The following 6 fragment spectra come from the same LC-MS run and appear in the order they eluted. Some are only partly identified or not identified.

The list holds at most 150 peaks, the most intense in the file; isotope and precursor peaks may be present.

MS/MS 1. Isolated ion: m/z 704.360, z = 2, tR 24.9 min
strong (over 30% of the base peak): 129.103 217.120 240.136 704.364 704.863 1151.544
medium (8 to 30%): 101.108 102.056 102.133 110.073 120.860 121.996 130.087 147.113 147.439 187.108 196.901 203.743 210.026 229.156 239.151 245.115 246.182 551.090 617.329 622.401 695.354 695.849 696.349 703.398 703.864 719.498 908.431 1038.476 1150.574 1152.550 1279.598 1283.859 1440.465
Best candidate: KQIEQ(deam)YNQEVK, 80% / KQIEQYN(deam)QEVK, 5% / KQIEQYNQ(deam)EVK, 5%
The site of the modification is ambiguous.
Annotation, taking the likeliest candidate: 129.10 = y1-H2O | 704.86 = p^2 M+1 | 704.36 = p^2 | 240.14 = b2-NH3 | 1038.48 = y8 | 147.11 = y1 | 617.33 = y5 | 695.85 = p-NH3^2 | 246.18 = y2 | 239.15 = b2-H2O | 696.35 = p-NH3^2 M+1 | 130.09 = y1-NH3 | 695.35 = p-H2O^2 | 101.11 = a1 | 102.06 = immonium E | 229.16 = y2-NH3

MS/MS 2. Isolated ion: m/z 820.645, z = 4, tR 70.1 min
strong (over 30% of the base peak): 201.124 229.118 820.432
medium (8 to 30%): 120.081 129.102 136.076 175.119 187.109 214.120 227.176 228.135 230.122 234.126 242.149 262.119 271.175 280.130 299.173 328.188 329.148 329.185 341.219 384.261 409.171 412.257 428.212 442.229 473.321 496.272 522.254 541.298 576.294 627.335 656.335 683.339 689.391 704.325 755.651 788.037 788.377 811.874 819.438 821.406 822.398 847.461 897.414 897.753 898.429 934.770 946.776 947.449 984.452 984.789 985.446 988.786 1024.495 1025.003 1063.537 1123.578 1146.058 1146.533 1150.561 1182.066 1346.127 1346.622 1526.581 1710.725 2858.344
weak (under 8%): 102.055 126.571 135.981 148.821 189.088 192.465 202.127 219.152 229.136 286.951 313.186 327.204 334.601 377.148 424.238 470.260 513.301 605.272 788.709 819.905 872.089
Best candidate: DLVNFNDVAN(deam)EPRDANGTSVSSESASEGKLR, 30% / DLVNFNDVANEPRDANGTSVSSESASEGKLR isolated at M+1, 25% / DLVNFN(deam)DVANEPRDANGTSVSSESASEGKLR, 15% / DLVNFNDVANEPRDAN(deam)GTSVSSESASEGKLR, 15%
Deamidation and a 13C precursor both add about 1 Da.
Annotation, taking the likeliest candidate: 229.12 = b2 | 201.12 = a2 | 897.75 = y26^3 | 1150.56 = y11 | 214.12 = internal VN | 120.08 = immonium F | 175.12 = y1 | 328.19 = b3 | 1024.50 = y20^2 | 1063.54 = y10 | 1182.07 = y23^2 | 271.18 = y2-NH3 | 1346.13 = y26^2 | 946.78 = y27^3 | 442.23 = b4 | 1025.00 = y20^2 M+1 | 262.12 = internal NF | 230.12 = b2 M+1 | 473.32 = y4 | 329.15 = internal NDV | 683.34 = y20^3 | 1146.53 = y22^2 | 689.39 = y6 | 847.46 = y8 | 1346.62 = y26^2 M+1 | 187.11 = internal SV | 327.20 = internal LVN | 377.15 = internal FND | 102.06 = immonium E | 424.24 = y8^2 | 189.09 = internal TS | 202.13 = a2 M+1

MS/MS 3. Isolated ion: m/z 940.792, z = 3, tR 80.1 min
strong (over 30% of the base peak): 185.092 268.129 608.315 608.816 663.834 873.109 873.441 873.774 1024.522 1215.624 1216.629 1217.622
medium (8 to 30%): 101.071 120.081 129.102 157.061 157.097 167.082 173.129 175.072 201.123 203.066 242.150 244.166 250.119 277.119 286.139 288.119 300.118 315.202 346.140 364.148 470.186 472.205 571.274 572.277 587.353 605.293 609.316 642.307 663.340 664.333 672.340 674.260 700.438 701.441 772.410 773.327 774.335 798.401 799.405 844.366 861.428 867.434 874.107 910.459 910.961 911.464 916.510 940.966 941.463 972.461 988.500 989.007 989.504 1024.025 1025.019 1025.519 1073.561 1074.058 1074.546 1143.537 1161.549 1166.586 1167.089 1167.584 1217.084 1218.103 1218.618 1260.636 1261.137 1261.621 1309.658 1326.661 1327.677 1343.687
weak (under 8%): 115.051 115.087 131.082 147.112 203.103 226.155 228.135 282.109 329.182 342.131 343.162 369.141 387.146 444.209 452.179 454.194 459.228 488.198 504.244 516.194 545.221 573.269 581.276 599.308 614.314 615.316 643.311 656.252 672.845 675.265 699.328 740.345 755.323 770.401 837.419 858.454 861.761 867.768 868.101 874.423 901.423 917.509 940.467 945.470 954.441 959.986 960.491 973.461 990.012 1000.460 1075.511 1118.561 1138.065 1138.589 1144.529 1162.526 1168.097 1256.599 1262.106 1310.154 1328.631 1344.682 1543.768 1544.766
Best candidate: SDPSTGEVAGVFESIQPSDTDLGSKAPK isolated at M+1, 99%
PTMs: none
Annotation: 1215.62 = y12 | 608.32 = y12^2 | 1216.63 = y12 M+1 | 873.44 = y26^3 M+1 | 1217.62 = y12 M+2 | 873.77 = y26^3 M+2 | 608.82 = y12^2 M+1 | 1024.52 = y20^2 M+1 | 185.09 = internal PS | 663.83 = y13-NH3^2 | 268.13 = internal PST-H2O | 873.11 = y26^3 | 244.17 = y2 | 1024.03 = y20^2 | 989.01 = y19^2 M+1 | 472.21 = internal PSTGE | 120.08 = immonium F | 1166.59 = y23^2 | 1074.06 = y21^2 M+1 | 571.27 = internal PSTGEV | 203.07 = b2 | 346.14 = internal FES-H2O | 988.50 = y19^2 | 874.11 = y26^3 M+3 | 1167.09 = y23^2 M+1 | 664.33 = y13-NH3^2 M+1 | 101.07 = immonium Q | 277.12 = internal FE | 910.46 = y17^2 | 157.10 = internal GV | 674.26 = b7 | 663.34 = y13-H2O^2 | 773.33 = b8 | 1326.66 = y13-NH3 | 300.12 = b3 | 1025.02 = y20^2 M+2 | 1167.58 = y23^2 M+2 | 175.07 = a2 | 989.50 = y19^2 M+2 | 167.08 = internal PS-H2O | 129.10 = y1-H2O | 700.44 = y7 | 315.20 = y3 | 910.96 = y17^2 M+1 | 1218.62 = y12 M+3 | 1073.56 = y21^2 | 286.14 = internal PST | 672.34 = y13^2 | 470.19 = b5-H2O | 1261.14 = y25^2 M+1 | 201.12 = internal SI | 587.35 = y6 | 609.32 = y12^2 M+2 | 911.46 = y17^2 M+2 | 844.37 = b9 | 1343.69 = y13 | 972.46 = a11 | 774.34 = b8 M+1 | 242.15 = internal IQ | 1260.64 = y25^2 | 364.15 = internal FES | 572.28 = internal PSTGEV M+1 | 173.13 = internal SI-CO | 916.51 = y9 | 772.41 = y15^2 | 701.44 = y7 M+1 | 1025.52 = y20^2 M+3 | 288.12 = internal TGE | 973.46 = a11 M+1 | 488.20 = b5 | 1344.68 = y13 M+1 | 387.15 = b4 | 675.27 = b7 M+1 | 1000.46 = b11 | 1118.56 = y11 | 960.49 = y18^2 M+1 | 917.51 = y9 M+1 | 990.01 = y19^2 M+3 | 147.11 = y1 | 516.19 = internal PSDTD | 959.99 = y18^2 | 329.18 = internal SIQ | 1328.63 = b27-NH3^2 | 369.14 = b4-H2O | 599.31 = y12-H2O^2 | 1543.77 = y15 | 226.16 = y2-H2O | 228.14 = internal VAG | 282.11 = b3-H2O | 656.25 = b7-H2O | 1138.07 = y22^2 | 545.22 = b6 | 672.85 = y13^2 M+1 | 1544.77 = y15 M+1 | 343.16 = internal PSTG | 755.32 = b8-H2O

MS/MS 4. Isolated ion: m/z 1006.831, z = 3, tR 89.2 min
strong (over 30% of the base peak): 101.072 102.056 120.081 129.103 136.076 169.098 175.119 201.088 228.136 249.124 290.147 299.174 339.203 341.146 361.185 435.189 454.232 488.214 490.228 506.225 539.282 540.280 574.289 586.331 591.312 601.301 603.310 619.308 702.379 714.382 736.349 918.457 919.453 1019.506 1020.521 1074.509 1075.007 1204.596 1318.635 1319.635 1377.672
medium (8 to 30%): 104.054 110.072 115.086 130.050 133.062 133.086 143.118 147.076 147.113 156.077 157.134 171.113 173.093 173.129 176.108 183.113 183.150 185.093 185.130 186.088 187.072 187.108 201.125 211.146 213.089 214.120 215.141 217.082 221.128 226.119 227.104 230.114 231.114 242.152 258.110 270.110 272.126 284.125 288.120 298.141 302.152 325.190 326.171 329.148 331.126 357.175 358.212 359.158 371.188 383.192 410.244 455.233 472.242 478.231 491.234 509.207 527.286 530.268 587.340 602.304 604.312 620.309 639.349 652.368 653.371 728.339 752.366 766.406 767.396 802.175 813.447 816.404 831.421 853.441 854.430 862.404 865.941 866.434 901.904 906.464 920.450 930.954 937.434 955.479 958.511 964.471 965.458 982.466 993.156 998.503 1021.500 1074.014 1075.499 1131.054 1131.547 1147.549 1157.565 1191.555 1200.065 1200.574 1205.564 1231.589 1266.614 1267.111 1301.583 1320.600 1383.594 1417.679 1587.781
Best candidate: FTADALPLQAELNSEVNGQTSEVLEADR isolated at M+1, 98%
PTMs: none
Annotation: 603.31 = y5 | 175.12 = y1 | 1019.51 = y9 | 120.08 = immonium F | 918.46 = y8 | 361.19 = y3 | 619.31 = b6 | 339.20 = internal PLQ | 490.23 = y4 | 601.30 = b6-H2O | 1204.60 = y11 | 1318.64 = y12 | 702.38 = y6 | 1319.64 = y12 M+1 | 919.45 = y8 M+1 | 539.28 = internal PLQAE | 201.09 = internal AE | 506.23 = b5 | 574.29 = y10^2 | 101.07 = immonium Q | 488.21 = b5-H2O | 540.28 = internal PLQAE M+1 | 249.12 = b2 | 435.19 = b4 | 290.15 = y2 | 228.14 = internal LN | 102.06 = immonium E | 591.31 = a6 | 231.11 = b2-H2O | 183.15 = internal LP-CO | 288.12 = internal TAD | 1147.55 = y10 | 221.13 = a2 | 831.42 = y7 | 173.09 = internal TA | 410.24 = internal PLQA | 211.15 = internal LP | 604.31 = y5 M+1 | 302.15 = b3-H2O | 185.13 = internal AL | 478.23 = a5 | 1417.68 = y13 | 242.15 = internal LQ | 186.09 = internal GQ | 359.16 = internal TADA | 652.37 = internal PLQAEL | 1301.58 = y12-NH3 | 602.30 = b6-H2O M+1 | 620.31 = b6 M+1 | 187.07 = internal AD | 258.11 = internal ADA | 930.95 = y17^2 | 920.45 = y8 M+2 | 217.08 = internal SE | 331.13 = internal NSE | 491.23 = y4 M+1 | 230.11 = internal QT | 653.37 = internal PLQAEL M+1 | 329.15 = internal QAE | 270.11 = internal TAD-H2O | 214.12 = internal VN | 157.13 = internal AL-CO | 357.18 = internal ELN

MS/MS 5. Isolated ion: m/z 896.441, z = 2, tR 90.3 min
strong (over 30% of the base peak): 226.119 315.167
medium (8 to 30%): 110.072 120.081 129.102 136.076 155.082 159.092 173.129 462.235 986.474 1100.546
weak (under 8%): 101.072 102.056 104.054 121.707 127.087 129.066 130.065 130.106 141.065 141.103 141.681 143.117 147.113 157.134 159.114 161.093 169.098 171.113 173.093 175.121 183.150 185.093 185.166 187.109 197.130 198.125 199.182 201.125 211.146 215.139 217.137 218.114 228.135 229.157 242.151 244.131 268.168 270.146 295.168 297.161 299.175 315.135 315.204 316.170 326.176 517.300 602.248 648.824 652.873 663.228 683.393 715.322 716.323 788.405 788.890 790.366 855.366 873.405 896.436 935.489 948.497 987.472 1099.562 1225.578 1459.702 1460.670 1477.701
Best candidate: WYDHISALLGSSFPGAA, 99%
PTMs: none
Annotation: 315.17 = y4 | 226.12 = internal PGA | 120.08 = immonium F | 155.08 = internal PG | 136.08 = immonium Y | 986.47 = b8 | 173.13 = internal IS-CO | 159.09 = immonium W | 110.07 = immonium H | 462.24 = y5 | 1099.56 = b9 | 1459.70 = b13-H2O | 101.07 = internal GA-CO | 201.13 = internal IS | 715.32 = b5 | 171.11 = internal LG | 218.11 = y3 | 129.07 = internal GA | 316.17 = y4 M+1 | 896.44 = p^2 | 716.32 = b5 M+1 | 127.09 = internal PG-CO | 161.09 = y2 | 1477.70 = b13 | 987.47 = b8 M+1 | 788.41 = y9-H2O | 143.12 = internal LG-CO

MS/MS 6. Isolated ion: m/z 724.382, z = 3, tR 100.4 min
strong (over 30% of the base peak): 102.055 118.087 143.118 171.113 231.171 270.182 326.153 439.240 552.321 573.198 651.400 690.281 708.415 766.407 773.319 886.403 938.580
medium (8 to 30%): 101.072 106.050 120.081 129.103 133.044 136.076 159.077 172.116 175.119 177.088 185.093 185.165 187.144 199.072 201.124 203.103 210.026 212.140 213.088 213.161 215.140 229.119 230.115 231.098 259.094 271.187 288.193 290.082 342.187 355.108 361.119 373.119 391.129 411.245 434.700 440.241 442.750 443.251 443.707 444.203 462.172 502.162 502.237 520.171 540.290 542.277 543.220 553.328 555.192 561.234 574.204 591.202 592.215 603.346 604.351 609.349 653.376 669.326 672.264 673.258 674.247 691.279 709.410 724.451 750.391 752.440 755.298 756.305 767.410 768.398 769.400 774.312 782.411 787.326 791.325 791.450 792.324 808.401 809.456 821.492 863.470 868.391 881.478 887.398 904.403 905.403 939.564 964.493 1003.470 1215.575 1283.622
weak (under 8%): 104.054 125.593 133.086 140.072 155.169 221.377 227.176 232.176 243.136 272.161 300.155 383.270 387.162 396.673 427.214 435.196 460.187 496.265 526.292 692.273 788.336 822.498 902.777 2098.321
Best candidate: ETC(cam)EAVTIVETPPMIIVGLV, 99%
PTMs: carbamidomethylation on C3
Annotation: 439.24 = internal PPMI | 552.32 = internal PPMII | 886.40 = b8-H2O | 118.09 = y1 | 573.20 = b5-H2O | 773.32 = b7-H2O | 326.15 = internal PPM | 270.18 = y3-H2O | 102.06 = a1 | 231.17 = y2 | 690.28 = b6 | 938.58 = y9 | 502.16 = b4-H2O | 904.40 = b8 | 591.20 = b5 | 791.33 = b7 | 361.12 = internal C(cam)EA | 373.12 = b3-H2O | 672.26 = b6-H2O | 288.19 = y3 | 905.40 = b8 M+1 | 553.33 = internal PPMII M+1 | 213.16 = y2-H2O | 133.04 = immonium C(cam) | 213.09 = b2-H2O | 440.24 = internal PPMI M+1 | 520.17 = b4 | 792.32 = b7 M+1 | 342.19 = internal PMI | 231.10 = b2 | 1003.47 = b9 | 271.19 = y3-H2O M+1 | 574.20 = b5-H2O M+1 | 203.10 = a2 | 691.28 = b6 M+1 | 391.13 = b3 | 443.25 = internal TIVE | 1215.58 = b11-H2O | 460.19 = internal C(cam)EAV | 104.05 = immonium M | 272.16 = internal AVT | 300.16 = internal EAV | 232.18 = y2 M+1

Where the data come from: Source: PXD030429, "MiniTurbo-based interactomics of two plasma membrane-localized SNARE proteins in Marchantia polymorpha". Taxonomy: Marchantia polymorpha. The protease here was trypsin. The instrument in this experiment was Q Exactive; ions were fragmented by HCD.